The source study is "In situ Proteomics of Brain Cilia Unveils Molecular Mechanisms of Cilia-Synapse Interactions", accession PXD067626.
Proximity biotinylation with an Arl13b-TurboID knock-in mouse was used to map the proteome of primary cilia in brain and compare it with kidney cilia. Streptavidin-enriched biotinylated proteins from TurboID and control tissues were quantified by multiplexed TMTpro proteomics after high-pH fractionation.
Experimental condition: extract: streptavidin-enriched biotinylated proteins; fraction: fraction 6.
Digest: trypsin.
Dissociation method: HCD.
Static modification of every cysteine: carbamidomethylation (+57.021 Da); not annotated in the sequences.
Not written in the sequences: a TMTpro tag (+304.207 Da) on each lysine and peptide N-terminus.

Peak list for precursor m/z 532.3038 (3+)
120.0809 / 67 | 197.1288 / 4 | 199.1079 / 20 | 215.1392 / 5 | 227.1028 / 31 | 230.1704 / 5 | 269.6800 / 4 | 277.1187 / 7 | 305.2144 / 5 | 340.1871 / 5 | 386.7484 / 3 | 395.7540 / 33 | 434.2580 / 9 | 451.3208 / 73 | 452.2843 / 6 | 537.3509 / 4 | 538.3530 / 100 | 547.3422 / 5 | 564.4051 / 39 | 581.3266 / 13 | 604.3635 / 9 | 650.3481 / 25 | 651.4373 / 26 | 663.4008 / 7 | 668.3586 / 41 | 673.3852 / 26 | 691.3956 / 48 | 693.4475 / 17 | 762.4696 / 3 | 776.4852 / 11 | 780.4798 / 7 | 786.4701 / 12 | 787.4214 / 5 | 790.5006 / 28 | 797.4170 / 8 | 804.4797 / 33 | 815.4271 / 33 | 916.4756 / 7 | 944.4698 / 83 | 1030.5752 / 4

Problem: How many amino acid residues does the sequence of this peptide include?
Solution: 8 residues in total.

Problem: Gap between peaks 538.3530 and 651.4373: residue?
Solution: With a residue mass of 113.0841, leucine or isoleucine (L/I) matches the gap of 113.0843.

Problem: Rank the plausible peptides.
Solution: {"FESFEISK": 0.99}

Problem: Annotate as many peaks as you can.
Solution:
451.3208 y1
538.3530 y2
269.6800 y2 2+
651.4373 y3
780.4798 y4
452.2843 b1
581.3266 b2
668.3586 b3
815.4271 b4
944.4698 b5
762.4696 y4-H2O
650.3481 b3-H2O
797.4170 b4-H2O
916.4756 a5
277.1187 int FE
120.0809 imm(F)
305.2144 intact tag

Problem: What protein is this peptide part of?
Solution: 1-phosphatidylinositol 4,5-bisphosphate phosphodiesterase beta-1 (Plcb1, Q9Z1B3), residues 552 to 559 (shared; other genes: 1).